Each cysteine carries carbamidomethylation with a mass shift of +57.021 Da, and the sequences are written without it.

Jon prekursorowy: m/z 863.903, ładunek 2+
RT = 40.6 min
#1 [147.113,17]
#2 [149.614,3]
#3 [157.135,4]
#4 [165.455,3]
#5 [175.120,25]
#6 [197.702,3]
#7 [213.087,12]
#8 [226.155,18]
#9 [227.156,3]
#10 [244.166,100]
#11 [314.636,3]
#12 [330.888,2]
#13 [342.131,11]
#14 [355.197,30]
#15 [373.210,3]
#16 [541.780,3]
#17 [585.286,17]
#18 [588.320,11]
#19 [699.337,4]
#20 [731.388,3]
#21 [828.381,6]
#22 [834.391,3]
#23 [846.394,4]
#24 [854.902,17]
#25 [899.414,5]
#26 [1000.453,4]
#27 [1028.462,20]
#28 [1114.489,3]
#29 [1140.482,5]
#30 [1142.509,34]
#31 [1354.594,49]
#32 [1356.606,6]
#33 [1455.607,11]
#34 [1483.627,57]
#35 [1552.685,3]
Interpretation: LANEERDAENPDEPK
Posterior probability: 99%
Modifications: none | Calculated mass: 1725.7806 Da | Explained intensity: 81% | Backbone bonds with an ion: 7 of 14 | Taxon: Homo sapiens | Measured neutral mass: 1725.791 Da
Peak assignments:
#1 [147.113,17] <y(1)>
#2 [149.614,3] <unknown>
#3 [157.135,4] <a(2)>
#4 [165.455,3] <unknown>
#5 [175.120,25] <unknown>
#6 [197.702,3] <unknown>
#7 [213.087,12] <int. PD>
#8 [226.155,18] <y(2)-18>
#9 [227.156,3] <y(2)-18 isotope>
#10 [244.166,100] <y(2)>
#11 [314.636,3] <unknown>
#12 [330.888,2] <unknown>
#13 [342.131,11] <int. PDE>
#14 [355.197,30] <y(3)-18>
#15 [373.210,3] <y(3)>
#16 [541.780,3] <unknown>
#17 [585.286,17] <y(5)>
#18 [588.320,11] <unknown>
#19 [699.337,4] <y(6)>
#20 [731.388,3] <unknown>
#21 [828.381,6] <b(7)>
#22 [834.391,3] <unknown>
#23 [846.394,4] <unknown>
#24 [854.902,17] <precursor-18^2+>
#25 [899.414,5] <b(8)>
#26 [1000.453,4] <unknown>
#27 [1028.462,20] <b(9)>
#28 [1114.489,3] <unknown>
#29 [1140.482,5] <unknown>
#30 [1142.509,34] <b(10)>
#31 [1354.594,49] <b(12)>
#32 [1356.606,6] <unknown>
#33 [1455.607,11] <unknown>
#34 [1483.627,57] <b(13)>
#35 [1552.685,3] <unknown>

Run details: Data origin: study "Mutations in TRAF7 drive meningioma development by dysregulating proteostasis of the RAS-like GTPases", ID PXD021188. Origin (species): Homo sapiens. Experimental condition: material: primary meningeal cells; extract: tryptic digest, total proteome. The peptides come from proteins digested with trypsin. For these measurements the instrument was Q Exactive HF.